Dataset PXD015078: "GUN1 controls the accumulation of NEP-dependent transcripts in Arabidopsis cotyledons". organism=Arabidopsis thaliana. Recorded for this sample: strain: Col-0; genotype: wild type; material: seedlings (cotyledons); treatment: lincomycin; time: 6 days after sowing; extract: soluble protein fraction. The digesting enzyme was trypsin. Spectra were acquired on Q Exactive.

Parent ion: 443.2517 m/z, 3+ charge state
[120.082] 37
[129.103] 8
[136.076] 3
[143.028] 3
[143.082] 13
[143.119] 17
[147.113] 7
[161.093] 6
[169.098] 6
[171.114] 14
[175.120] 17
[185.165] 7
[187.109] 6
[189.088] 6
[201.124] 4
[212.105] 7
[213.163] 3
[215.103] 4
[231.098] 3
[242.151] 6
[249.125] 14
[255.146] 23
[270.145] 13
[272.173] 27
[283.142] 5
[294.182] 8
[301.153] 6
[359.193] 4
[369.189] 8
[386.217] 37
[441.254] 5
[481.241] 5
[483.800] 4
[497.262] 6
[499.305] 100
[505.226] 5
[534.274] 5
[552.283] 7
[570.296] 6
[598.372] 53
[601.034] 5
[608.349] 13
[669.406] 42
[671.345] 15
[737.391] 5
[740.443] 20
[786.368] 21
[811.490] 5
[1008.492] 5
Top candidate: STVAASAAAVINPR
Probability: 99%
Alternatives: none
Modified residues: none | Chemical formula: C56H98N18O19 | Monoisotopic mass: 1326.7256 Da | Mass error: +5.8 ppm | Intensity explained: 69% | Bonds covered: 10 of 13 | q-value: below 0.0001 | Order taken from the database: S1-T2, V3-A4, A5-S6
Marked peaks:
- y1, 175.12
- y2, 272.17
- y3, 386.22
- y4, 499.31
- y5, 598.37
- y6, 669.41
- y7, 740.44
- y8, 811.49
- b2, 189.09
- b4, 359.19
- y2-NH3, 255.15
- y3-NH3, 369.19
- y9-NH3(2+), 441.25
- b3-H2O, 270.15
- b7-H2O, 570.30
- a2, 161.09
- AA internal, 143.08
- VA-CO internal, 143.12
- VA internal, 171.11
- VI-CO internal, 185.17
- TV internal, 201.12
- NP internal, 212.11
- VI internal, 213.16
- VAA internal, 242.15
- AASA internal, 301.15